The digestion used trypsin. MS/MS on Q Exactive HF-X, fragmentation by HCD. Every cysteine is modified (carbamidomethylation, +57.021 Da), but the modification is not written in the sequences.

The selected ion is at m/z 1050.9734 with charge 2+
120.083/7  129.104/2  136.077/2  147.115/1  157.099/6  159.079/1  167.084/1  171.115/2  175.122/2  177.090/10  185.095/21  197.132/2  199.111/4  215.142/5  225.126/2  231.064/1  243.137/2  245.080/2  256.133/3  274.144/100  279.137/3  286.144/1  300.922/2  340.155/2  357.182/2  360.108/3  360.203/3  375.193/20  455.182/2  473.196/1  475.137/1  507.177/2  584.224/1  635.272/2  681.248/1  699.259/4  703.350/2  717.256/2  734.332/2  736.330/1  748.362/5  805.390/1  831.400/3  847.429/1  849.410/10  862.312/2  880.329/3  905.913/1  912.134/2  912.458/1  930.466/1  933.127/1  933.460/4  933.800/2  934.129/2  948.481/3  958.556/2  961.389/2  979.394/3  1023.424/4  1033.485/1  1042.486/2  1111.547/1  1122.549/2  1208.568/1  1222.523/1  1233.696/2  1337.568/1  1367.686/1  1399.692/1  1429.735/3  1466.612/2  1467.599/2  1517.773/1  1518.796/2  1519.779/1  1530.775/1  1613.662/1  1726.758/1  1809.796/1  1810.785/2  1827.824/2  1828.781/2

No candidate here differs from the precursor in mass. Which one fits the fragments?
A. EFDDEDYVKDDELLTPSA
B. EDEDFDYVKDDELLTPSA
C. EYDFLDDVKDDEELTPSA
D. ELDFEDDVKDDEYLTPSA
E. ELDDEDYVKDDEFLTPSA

E = ELDDEDYVKDDEFLTPSA. Match counts for b and y ions: 6 for A, 6 for B, 5 for C, 7 for D and 12 for E.

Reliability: 99%
Peak assignments: y3 = 274.144, internal-PS = 185.095, y4 = 375.193, y2 = 177.090, immonium F = 120.083, internal-PS-CO = 157.099, a2 = 215.142, internal-TP = 199.111, b6-H2O = 699.259, y3-H2O = 256.133, b7 = 880.329, internal-DDE = 360.108, b8 = 979.394, b15 = 1827.824, immonium Y = 136.077, y4-H2O = 357.182, b4-H2O = 455.182, internal-TP-CO = 171.115, b6 = 717.256, b7-H2O = 862.312, b8-H2O = 961.389, b12 = 1466.612, internal-DE = 245.080, b15-NH3 = 1810.785, y10 = 1122.549, b2 = 243.137, b2-H2O = 225.126, b3-H2O = 340.155, internal-DDEF = 507.177, b14 = 1726.758, b5-H2O = 584.224, b10 = 1222.523, b13 = 1613.662, b11 = 1337.568, b15-H2O = 1809.796, b4 = 473.196, internal-TPS = 286.144, internal-DDED = 475.137, y2-H2O = 159.079, internal-PS-H2O = 167.084, internal-DD = 231.064